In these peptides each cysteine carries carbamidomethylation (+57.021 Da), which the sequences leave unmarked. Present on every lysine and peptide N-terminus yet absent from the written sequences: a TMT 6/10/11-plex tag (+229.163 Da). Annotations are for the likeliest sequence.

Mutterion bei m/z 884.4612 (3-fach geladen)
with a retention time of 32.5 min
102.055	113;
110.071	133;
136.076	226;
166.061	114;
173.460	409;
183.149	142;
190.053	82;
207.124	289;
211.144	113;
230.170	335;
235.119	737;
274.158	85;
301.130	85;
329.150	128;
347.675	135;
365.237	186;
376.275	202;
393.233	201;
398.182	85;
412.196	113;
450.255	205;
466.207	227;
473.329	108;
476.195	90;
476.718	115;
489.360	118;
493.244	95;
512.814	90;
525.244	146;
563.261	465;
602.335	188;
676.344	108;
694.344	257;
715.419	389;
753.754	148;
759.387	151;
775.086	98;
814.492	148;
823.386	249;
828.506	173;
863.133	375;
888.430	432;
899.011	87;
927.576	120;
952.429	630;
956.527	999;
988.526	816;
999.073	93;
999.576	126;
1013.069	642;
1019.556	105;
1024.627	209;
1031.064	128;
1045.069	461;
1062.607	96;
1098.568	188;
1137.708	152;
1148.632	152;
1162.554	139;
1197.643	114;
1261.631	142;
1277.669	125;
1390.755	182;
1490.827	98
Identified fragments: 102.055: Imm-E, 110.071: Imm-H, 136.076: Imm-Y, 230.170: whole tag, 329.150: y2, 365.237: a1, 393.233: b1, 398.182: int. PHY, 450.255: b2, 466.207: y3, 563.261: y4, 602.335: int. EKD, 676.344: y5, 694.344: b4, 715.419: int. IEKD, 759.387: b5-CH4SO, 823.386: b5, 863.133: parent-CH4SO+++, 888.430: b6-CH4SO, 952.429: b6, 988.526: b13++, 1045.069: b14++, 1098.568: b8-CH4SO, 1148.632: y7, 1197.643: b9-CH4SO, 1261.631: b9, 1277.669: y8, 1390.755: y9
Likeliest peptide: YGPM(+15.99)EEPLVIEKDLPHYF
How sure: highly likely
PTMs: oxidation on M4; Elemental formula: C119[13C]8H189N23[15N]2O34S; Error: -5.3 ppm; Matched intensity: 52%; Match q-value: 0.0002; Protein match: Phospholipid hydroperoxide glutathione peroxidase GPX4 (GPX4, P36969); Organism: Homo sapiens; Precursor neutral mass: 2650.362 Da; Residues whose order the peaks leave open: P3-M4, P7-V9, K12-D13, Y17-F18

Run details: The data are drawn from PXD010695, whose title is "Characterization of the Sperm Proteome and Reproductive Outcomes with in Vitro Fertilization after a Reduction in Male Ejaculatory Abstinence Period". Organism of origin: Homo sapiens. Recorded for this sample: material: sperm from semen; clinical group: normal. Peptides were produced with trypsin as the protease. Tandem mass spectra were obtained on Orbitrap Fusion by means of HCD fragmentation.